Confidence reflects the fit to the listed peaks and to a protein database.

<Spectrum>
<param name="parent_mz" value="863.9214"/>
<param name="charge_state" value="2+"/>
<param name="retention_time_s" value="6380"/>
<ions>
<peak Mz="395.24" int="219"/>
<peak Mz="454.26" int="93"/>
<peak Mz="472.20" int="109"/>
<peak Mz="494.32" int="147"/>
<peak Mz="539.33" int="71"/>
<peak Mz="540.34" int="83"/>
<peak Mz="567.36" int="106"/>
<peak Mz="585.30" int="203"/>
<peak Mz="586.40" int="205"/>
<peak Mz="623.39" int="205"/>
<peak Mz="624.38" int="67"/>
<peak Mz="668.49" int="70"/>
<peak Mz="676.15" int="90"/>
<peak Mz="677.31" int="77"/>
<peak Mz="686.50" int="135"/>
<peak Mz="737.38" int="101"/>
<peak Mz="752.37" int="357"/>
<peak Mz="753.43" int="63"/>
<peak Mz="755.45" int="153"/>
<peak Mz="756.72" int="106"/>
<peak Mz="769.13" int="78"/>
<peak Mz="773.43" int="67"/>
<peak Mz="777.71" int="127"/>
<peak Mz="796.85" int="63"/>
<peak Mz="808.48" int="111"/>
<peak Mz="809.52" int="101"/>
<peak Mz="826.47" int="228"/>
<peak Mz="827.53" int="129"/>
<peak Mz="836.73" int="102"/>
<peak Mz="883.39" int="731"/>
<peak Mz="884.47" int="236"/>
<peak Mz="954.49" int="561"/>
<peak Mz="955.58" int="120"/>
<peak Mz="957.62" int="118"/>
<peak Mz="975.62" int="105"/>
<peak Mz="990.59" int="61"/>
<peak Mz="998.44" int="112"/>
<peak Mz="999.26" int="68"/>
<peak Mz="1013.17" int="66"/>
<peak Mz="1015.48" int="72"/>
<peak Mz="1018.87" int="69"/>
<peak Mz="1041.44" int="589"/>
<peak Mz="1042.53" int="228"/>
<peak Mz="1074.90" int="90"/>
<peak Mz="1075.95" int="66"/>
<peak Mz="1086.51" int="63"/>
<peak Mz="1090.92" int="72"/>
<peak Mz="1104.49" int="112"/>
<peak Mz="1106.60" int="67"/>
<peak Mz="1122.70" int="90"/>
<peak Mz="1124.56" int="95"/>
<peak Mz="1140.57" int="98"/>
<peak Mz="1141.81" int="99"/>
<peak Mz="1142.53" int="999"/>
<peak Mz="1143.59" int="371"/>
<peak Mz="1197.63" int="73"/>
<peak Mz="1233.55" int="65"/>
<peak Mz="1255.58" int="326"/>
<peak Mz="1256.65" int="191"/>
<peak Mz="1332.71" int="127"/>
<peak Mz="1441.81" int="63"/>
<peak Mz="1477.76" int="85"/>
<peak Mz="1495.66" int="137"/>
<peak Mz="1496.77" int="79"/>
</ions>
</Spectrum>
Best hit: ATLGEITSAMEEVYGR (prob. 0.99)
Intensity explained: 75%
Backbone bonds with an ion: 11 of 15
Observed mass: 1725.828 Da
Residues the ladder does not order: A1-L3, G4-E5, G15-R16
Fragment assignments: 395.24 (y3); 494.32 (y4); 623.39 (y5); 752.37 (y6); 883.39 (y7); 954.49 (y8); 1041.44 (y9); 1142.53 (y10); 1255.58 (y11); 1441.81 (y13); 472.20 (b5); 585.30 (b6); 686.50 (b7); 773.43 (b8); 975.62 (b10); 1104.49 (b11); 1233.55 (b12); 1332.71 (b13); 1495.66 (b14); 1124.56 (y10-H2O); 454.26 (b5-H2O); 567.36 (b6-H2O); 668.49 (b7-H2O); 755.45 (b8-H2O); 826.47 (b9-H2O); 1086.51 (b11-H2O); 1477.76 (b14-H2O); 624.38 (y5 isotope); 753.43 (y6 isotope); 827.53 (b9-H2O isotope); 884.47 (y7 isotope); 955.58 (y8 isotope); 1042.53 (y9 isotope); 1143.59 (y10 isotope); 1256.65 (y11 isotope); 1496.77 (b14 isotope)

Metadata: The proteins were cleaved with trypsin. Acquisition details: instrument LTQ Orbitrap Velos, fragmentation CID. The fragment scans are low resolution (about ±0.5 m/z).